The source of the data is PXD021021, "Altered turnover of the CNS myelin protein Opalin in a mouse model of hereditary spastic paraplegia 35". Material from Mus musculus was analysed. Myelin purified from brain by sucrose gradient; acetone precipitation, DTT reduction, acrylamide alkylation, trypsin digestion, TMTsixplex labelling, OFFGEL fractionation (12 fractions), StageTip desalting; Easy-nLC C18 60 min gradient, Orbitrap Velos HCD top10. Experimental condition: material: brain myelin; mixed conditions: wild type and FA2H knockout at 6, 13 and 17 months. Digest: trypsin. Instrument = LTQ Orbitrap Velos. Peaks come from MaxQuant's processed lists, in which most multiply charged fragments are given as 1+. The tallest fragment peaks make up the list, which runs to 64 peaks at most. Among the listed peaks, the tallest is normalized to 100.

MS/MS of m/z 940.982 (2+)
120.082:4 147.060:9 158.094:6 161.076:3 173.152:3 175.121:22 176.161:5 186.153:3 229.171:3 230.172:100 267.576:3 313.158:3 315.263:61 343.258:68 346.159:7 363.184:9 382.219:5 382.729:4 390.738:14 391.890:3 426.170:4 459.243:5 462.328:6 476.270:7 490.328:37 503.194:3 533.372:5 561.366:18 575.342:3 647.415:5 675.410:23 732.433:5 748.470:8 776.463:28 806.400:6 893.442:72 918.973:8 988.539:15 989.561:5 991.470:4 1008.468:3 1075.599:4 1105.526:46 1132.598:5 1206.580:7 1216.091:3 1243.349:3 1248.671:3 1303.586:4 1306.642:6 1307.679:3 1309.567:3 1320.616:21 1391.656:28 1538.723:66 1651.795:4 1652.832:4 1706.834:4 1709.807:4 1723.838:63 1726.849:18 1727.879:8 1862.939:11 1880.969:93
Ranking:
1) [+229.1629]-IFANTPDSGC[+71.0371]VLGMR, 99%
Modifications: a TMT 6/10/11-plex tag on the N-terminus and propionamide on C10
Monoisotopic mass: 1879.9487 Da
Explained intensity: 77%
Cleavages seen: 12 of 14
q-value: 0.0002
Species: Mus musculus
Neutral mass: 1879.949 Da
Order not shown by the fragments: S8-G9, G13-M14
Peaks accounted for: 120.082 F immonium, 158.094 y1-NH3, 175.121 y1, 230.172 cleaved tag, 315.263 a1, 343.258 b1, 346.159 y3-NH3, 363.184 y3, 459.243 y4-NH3, 462.328 a2, 476.270 y4, 490.328 b2, 533.372 a3, 561.366 b3, 575.342 y5, 647.415 a4, 675.410 b4, 776.463 b5, 893.442 y8, 988.539 b7, 1008.468 y9, 1105.526 y10, 1132.598 b9, 1206.580 y11, 1303.586 y12-NH3, 1306.642 b10, 1320.616 y12, 1391.656 y13, 1538.723 y14, 1880.969 parent